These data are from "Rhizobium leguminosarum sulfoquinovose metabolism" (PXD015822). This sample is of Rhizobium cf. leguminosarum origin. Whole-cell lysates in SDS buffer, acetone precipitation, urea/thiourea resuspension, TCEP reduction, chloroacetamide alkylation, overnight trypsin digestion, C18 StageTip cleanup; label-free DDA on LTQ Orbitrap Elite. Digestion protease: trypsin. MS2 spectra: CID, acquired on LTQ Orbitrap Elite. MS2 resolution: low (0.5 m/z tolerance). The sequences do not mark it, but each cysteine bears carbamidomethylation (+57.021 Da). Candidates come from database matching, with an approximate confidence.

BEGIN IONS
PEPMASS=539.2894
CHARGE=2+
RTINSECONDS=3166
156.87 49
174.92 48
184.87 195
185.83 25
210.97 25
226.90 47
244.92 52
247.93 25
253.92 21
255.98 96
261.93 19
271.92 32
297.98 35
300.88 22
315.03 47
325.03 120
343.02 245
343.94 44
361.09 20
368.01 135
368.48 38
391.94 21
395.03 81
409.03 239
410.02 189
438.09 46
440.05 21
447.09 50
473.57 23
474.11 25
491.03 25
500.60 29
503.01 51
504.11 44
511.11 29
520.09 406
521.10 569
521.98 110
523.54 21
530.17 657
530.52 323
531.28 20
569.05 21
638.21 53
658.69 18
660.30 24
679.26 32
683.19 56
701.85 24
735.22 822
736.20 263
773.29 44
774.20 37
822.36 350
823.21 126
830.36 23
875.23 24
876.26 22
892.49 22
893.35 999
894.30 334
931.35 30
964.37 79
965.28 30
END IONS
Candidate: LAASPGWFTK
Assignment confidence: 0.99
Modified residues: none
Monoisotopic mass: 1076.5655 Da
Explained intensity: 63%
Labelled peaks:
893.35: y8
735.22: y6
530.17: precursor-H2O++
822.36: y7
894.30: y8 isotope
736.20: y6 isotope
343.02: b4
184.87: b2
368.01: y6++
823.21: y7 isotope
325.03: b4-H2O
255.98: b3
395.03: y3
964.37: y9
683.19: b7
638.21: y5
447.09: y8++
315.03: a4
931.35: b9
965.28: y9 isotope
247.93: y2
875.23: y8-H2O
830.36: b8
440.05: b5